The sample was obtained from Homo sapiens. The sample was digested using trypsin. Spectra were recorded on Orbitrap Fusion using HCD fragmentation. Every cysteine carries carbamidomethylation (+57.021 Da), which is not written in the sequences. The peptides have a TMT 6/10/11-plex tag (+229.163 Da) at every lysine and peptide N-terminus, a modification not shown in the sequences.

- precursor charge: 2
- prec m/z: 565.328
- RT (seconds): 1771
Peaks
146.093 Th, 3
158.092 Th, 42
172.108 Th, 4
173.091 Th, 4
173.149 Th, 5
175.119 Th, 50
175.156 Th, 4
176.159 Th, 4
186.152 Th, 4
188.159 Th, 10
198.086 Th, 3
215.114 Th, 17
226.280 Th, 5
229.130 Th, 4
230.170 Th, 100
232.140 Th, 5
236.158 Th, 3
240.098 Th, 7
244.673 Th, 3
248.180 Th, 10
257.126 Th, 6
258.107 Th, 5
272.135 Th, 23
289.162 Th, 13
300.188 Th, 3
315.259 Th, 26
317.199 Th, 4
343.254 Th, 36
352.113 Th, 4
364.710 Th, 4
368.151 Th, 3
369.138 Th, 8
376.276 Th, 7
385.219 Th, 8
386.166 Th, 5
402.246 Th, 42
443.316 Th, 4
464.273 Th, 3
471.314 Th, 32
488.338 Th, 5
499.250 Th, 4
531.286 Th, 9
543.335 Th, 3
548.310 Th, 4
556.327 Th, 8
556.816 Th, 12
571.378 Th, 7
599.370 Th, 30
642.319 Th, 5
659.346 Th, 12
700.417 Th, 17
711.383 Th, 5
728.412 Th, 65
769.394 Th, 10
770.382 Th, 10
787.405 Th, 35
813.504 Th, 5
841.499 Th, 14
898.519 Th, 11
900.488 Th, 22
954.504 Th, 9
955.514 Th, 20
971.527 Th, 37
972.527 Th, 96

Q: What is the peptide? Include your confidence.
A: LQQELGGR, probability 99%

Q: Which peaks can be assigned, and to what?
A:
230.17 tag ion
728.41 b4
175.12 y1
158.09 y1-NH3
402.25 y4
343.25 b1
787.41 y7
471.31 b2
599.37 b3
315.26 a1
272.14 y3-NH3
700.42 a4
215.11 y2-NH3
841.50 b5
289.16 y3
556.82 precursor-NH3²⁺
659.35 y6
898.52 b6
770.38 y7-NH3
769.39 y7-H2O
531.29 y5
385.22 y4-NH3
556.33 precursor-H2O²⁺
240.10 int(QE-H2O)
571.38 a3
257.13 int(QQ)
232.14 y2
386.17 int(QQE)
813.50 a5
642.32 y6-NH3
258.11 int(QE)
711.38 b4-NH3
229.13 int(QQ-CO)
443.32 a2
499.25 int(QQEL)

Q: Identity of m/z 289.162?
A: The signal at m/z 289.162 is annotated y3: the last 3 residues (GGR), charge 1+.